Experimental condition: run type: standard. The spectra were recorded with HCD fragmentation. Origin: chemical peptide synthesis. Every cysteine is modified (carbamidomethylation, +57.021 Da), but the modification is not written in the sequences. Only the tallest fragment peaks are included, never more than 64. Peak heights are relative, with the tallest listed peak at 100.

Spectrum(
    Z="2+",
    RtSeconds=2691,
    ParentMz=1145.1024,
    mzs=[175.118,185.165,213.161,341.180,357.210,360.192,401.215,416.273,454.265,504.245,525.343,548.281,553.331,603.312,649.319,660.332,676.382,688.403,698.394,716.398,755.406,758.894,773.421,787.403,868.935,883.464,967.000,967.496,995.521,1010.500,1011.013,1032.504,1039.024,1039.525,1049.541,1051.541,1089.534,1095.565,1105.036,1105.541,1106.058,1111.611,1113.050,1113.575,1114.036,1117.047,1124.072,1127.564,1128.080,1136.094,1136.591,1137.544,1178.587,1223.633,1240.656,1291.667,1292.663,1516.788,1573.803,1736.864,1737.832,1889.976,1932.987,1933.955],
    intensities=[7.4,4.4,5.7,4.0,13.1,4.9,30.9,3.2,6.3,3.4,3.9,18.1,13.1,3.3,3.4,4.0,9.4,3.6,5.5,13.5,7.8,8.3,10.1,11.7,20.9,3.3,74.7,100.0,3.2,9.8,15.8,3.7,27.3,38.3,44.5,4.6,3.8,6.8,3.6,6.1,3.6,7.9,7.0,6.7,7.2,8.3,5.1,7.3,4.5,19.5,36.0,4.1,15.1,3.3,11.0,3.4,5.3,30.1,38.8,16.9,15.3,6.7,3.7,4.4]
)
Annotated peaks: 967.50: y16 2+ iso1; 967.00: y16 2+; 1049.54: y8; 1573.80: y13; 1039.53: y18 2+ iso1; 1136.59: precursor-NH3 2+; 401.22: y3; 1516.79: y12; 1039.02: y18 2+; 868.94: y14 2+; 1136.09: precursor-H2O 2+; 548.28: y4; 1736.86: y14; 1178.59: y9; 716.40: b7; 553.33: b6; 357.21: b4; 787.40: y13 2+; 1240.66: b12; 773.42: b8; 1010.50: y17 2+; 676.38: y5; 758.89: y12 2+; 1111.61: b11; 755.41: b8-H2O; 175.12: y1; 1095.57: y19 2+; 454.27: b5; 213.16: b2; 698.39: b7-H2O; 1292.66: y10 iso1; 360.19: internal PVY; 185.17: a2; 341.18: internal GSPV; 525.34: a6; 1932.99: y16; 1032.50: y8-NH3; 688.40: a7; 1291.67: y10; 1223.63: b12-NH3
Shortlist:
1. VLGSPVYGPQLEPFEKFPER	almost certain
PTMs: none; Calculated monoisotopic mass: 2288.1841 Da; Precursor mass error: +2.7 ppm; Intensity explained: 84%; Backbone bonds with an ion: 15 of 19; Neutral mass: 2288.190 Da; Residues whose order the peaks leave open: P9-Q10, P13-E15, P18-E19